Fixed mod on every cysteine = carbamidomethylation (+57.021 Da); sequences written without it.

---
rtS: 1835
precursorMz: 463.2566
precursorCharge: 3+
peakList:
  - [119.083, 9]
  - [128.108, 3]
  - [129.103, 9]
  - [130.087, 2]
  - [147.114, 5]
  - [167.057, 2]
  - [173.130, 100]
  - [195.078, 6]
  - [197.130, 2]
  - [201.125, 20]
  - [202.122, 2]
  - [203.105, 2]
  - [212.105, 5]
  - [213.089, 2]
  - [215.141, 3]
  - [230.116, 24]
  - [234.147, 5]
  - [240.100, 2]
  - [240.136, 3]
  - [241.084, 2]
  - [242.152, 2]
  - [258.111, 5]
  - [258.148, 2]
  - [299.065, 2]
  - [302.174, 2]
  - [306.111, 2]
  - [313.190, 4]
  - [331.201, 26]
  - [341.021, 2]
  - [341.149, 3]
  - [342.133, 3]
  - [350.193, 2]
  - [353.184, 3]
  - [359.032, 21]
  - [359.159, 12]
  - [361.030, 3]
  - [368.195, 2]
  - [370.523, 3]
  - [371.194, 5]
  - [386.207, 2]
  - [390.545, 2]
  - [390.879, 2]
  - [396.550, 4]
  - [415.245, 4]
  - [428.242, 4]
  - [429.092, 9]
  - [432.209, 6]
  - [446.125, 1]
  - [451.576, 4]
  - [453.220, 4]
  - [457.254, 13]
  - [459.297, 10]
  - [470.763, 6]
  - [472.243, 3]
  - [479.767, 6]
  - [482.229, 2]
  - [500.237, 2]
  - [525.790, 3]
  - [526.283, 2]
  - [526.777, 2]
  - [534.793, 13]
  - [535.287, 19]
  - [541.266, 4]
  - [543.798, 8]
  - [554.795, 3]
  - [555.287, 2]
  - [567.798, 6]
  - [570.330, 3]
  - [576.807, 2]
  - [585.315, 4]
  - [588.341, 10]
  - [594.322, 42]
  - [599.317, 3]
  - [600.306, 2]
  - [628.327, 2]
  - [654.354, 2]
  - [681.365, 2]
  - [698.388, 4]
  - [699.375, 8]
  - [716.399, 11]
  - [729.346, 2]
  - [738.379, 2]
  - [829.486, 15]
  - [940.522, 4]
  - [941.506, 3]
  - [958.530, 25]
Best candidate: SLTQELQEKPSK
Confidence in the match: 99%
Mass error: +9.0 ppm; Bonds covered: 10 of 11; From protein: Alpha-N-acetylneuraminate alpha-2,8-sialyltransferase ST8SIA3 (ST8SIA3, O43173); Protein positions: 78-89; Species: Homo sapiens; Order not fixed by the main ion series: S1-L2
Identified fragments: 147.114 -> y1 | 234.147 -> y2 | 331.201 -> y3 | 459.297 -> y4 | 588.341 -> y5 | 716.399 -> y6 | 829.486 -> y7 | 415.245 -> y7^2 | 958.530 -> y8 | 479.767 -> y8^2 | 543.798 -> y9^2 | 594.322 -> y10^2 | 396.550 -> y10^3 | 201.125 -> b2 | 302.174 -> b3 | 129.103 -> y1-H2O | 130.087 -> y1-NH3 | 313.190 -> y3-H2O | 570.330 -> y5-H2O | 698.388 -> y6-H2O | 699.375 -> y6-NH3 | 350.193 -> y6-NH3^2 | 940.522 -> y8-H2O | 941.506 -> y8-NH3 | 470.763 -> y8-H2O^2 | 534.793 -> y9-H2O^2 | 535.287 -> y9-NH3^2 | 585.315 -> y10-H2O^2 | 541.266 -> b5-H2O | 654.354 -> b6-H2O | 173.130 -> a2 | 457.254 -> prec-H2O^3 | 197.130 -> internal-LT-H2O | 202.122 -> internal-TQ-CO | 212.105 -> internal-TQ-H2O | 215.141 -> internal-LT | 230.116 -> internal-TQ | 240.100 -> internal-QE-H2O | 240.136 -> internal-EK-H2O | 242.152 -> internal-LQ | 258.111 -> internal-QE | 258.148 -> internal-EK | 341.149 -> internal-TQE-H2O | 353.184 -> internal-QEL-H2O | 359.159 -> internal-TQE | 368.195 -> internal-QEK-H2O | 371.194 -> internal-QEL | 386.207 -> internal-QEK | 472.243 -> internal-LTQE | 500.237 -> internal-ELQE

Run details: Derived from Homo sapiens. Fragmentation | HCD.